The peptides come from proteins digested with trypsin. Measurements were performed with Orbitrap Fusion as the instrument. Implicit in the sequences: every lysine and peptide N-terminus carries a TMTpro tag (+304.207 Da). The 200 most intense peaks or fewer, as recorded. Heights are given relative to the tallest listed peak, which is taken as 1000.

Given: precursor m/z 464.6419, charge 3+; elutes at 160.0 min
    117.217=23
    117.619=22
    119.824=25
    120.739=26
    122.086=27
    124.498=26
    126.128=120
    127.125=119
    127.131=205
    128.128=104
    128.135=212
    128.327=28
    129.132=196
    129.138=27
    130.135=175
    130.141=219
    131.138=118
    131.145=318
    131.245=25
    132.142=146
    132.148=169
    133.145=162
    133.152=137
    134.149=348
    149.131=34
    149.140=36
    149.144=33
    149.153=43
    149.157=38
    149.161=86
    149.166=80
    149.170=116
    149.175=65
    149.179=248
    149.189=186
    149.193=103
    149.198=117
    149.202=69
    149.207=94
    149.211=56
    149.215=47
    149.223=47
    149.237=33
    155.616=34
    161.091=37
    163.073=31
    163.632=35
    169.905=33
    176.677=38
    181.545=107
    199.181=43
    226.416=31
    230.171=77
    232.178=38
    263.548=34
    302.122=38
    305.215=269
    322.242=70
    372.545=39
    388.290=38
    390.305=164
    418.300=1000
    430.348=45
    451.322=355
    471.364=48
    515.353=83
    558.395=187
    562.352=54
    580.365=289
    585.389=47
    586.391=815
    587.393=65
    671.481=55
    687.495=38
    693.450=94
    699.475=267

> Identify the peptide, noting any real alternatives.
LPALLEK
Confidence: high

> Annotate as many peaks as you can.
reporter at 126.128 | reporter at 127.125 | reporter at 127.131 | reporter at 128.128 | reporter at 128.135 | reporter at 129.132 | reporter at 129.138 | reporter at 130.135 | reporter at 130.141 | reporter at 131.138 | reporter at 131.145 | reporter at 132.142 | reporter at 132.148 | reporter at 133.145 | reporter at 133.152 | reporter at 134.149 | cleaved tag at 305.215 | a1 at 390.305 | b1 at 418.300 | y1 at 451.322 | b2 at 515.353 | a3 at 558.395 | y2-H2O at 562.352 | y2 at 580.365 | b3 at 586.391 | b3 isotope at 587.393 | a4 at 671.481 | y3 at 693.450 | b4 at 699.475

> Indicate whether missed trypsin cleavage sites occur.
Missed sites: 0.

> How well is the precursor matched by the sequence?
That is an error of -0.4 ppm, since the calculated m/z is 464.6421.